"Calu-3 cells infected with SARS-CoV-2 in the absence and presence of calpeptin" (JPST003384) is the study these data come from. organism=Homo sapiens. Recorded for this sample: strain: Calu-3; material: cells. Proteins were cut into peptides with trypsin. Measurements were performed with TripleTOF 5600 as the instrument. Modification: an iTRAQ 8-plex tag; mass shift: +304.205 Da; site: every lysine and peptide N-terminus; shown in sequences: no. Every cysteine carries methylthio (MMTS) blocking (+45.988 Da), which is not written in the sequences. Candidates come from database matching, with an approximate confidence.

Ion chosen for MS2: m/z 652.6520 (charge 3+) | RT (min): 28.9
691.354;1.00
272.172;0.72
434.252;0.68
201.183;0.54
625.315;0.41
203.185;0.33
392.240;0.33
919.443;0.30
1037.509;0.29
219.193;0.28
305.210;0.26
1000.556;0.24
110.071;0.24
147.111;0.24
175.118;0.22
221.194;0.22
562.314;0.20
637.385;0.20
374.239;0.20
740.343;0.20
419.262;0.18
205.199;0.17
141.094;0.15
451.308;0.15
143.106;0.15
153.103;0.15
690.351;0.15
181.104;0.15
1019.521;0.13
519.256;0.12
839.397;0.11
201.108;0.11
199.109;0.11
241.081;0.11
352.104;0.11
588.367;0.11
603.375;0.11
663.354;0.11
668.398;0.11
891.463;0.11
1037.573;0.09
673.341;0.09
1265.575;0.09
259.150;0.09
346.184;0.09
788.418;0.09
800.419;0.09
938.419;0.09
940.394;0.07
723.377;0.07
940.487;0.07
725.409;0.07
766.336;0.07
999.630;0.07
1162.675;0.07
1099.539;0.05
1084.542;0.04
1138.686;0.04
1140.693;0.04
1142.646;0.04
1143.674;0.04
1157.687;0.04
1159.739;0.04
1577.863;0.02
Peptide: EQEPMPTVDSHEPR 99%
Modifications: only the fixed ones
Elemental formula: C75[13C]7H130N23[15N]O29S
Intensity explained: 48%
Cleavages seen: 11 of 13
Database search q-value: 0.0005
Taxon: Homo sapiens
Neutral mass: 1954.934 Da
Annotation: imm H (110.071); y1 (175.118); internal-PT (199.109); y3 2+ (201.108); y2 (272.172); tag ion (305.210); b1 (434.252); y9 2+ (519.256); b2 (562.314); y5 (625.315); a3 (663.354); b3-H2O (673.341); b3 (691.354); y6 (740.343); b4 (788.418); y7 (839.397); b5 (919.443); y9 (1037.509); b7-H2O (1099.539); y11 (1265.575)